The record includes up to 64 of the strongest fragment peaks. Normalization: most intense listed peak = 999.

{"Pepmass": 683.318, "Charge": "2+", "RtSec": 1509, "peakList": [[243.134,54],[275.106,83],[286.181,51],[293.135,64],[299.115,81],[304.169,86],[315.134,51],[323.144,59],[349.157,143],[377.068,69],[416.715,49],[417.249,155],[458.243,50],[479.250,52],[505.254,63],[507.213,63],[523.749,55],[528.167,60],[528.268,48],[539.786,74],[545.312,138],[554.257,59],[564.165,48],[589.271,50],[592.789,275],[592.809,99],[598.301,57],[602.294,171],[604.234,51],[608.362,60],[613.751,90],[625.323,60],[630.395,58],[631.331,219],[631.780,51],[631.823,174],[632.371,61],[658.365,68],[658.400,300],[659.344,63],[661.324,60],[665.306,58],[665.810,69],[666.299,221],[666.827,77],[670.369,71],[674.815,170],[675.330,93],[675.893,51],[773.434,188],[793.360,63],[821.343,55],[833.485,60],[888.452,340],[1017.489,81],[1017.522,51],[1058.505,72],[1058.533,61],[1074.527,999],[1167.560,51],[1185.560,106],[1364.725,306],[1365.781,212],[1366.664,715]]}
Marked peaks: y2 = 304.169, y3 = 417.249, y4 = 545.312, y5 = 658.400, y6 = 773.434, y7 = 888.452, y8 = 1017.489, y9 = 1074.527, b3 = 349.157, b7 = 821.343, y10-NH3 = 1185.560, y10-H2O 2+ = 592.789, b2-NH3 = 275.106, parent-NH3 2+ = 674.815, int QGE = 315.134
Match: YQGEN(deam)DLQLER 0.99
Molecular formula: C57H88N16O23 | Monoisotopic mass: 1364.6208 Da | Intensity explained: 41% | Cleavages seen: 8 of 10 | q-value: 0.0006 | Precursor neutral mass: 1364.621 Da

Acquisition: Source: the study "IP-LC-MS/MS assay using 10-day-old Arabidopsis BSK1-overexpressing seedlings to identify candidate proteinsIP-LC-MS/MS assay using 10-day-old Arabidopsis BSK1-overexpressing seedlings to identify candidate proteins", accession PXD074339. The analysed material came from Arabidopsis thaliana. Conditions of this sample: material: seedlings; time: 10 days; extract: anti-GFP immunoprecipitation. Proteolytic enzyme: trypsin. MS instrument: timsTOF Pro | fragmentation: CID.